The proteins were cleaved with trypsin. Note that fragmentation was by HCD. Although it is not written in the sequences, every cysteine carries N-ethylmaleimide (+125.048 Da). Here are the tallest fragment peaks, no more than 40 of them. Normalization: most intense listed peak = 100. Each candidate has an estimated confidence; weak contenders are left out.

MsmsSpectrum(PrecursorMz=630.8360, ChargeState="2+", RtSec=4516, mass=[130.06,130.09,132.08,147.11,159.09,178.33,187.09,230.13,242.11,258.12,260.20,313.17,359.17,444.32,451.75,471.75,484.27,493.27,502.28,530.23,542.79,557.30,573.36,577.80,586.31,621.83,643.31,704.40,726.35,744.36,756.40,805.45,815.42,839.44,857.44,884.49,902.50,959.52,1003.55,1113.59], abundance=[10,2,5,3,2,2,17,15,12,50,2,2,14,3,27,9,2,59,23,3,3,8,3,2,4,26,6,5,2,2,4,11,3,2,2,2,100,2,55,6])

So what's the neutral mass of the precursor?
1259.657 Da = 2 × (m/z − 1.00728).

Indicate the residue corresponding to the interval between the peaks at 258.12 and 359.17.
It works out to 101.05, which fits threonine (T) (residue mass 101.05).

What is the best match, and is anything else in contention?
AWTPTMEALLK
Assignment confidence: 99%
Lower-ranked matches: none close

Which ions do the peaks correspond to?
902.50 -> y8+, 493.27 -> y9-H2O++, 1003.55 -> y9+, 258.12 -> b2+, 451.75 -> y8++, 621.83 -> p-H2O++, 502.28 -> y9++, 230.13 -> a2+, 359.17 -> b3+, 805.45 -> y7+, 643.31 -> int PTMEAL, 704.40 -> y6+, 586.31 -> y10-H2O++, 147.11 -> y1+, 573.36 -> y5+, 530.23 -> int PTMEA, 444.32 -> y4+, 260.20 -> y2+, 159.09 -> W immonium, 884.49 -> y8-H2O+, 130.09 -> y1-NH3+

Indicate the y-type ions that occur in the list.
y1, y2, y4, y5, y6, y7, y8 and y9.

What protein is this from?
BY PROTMAP: gi|342319758|gb|EGU11705.1| putative Importin-alpha export receptor [Rhodotorula glutinis ATCC 204091] (FGENESH: predicted gene_6.484, A0A0K3CKF9, Rhodotorula toruloides), residues 913 to 923; it is shared, with other genes numbering 3.

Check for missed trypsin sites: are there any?
No missed sites.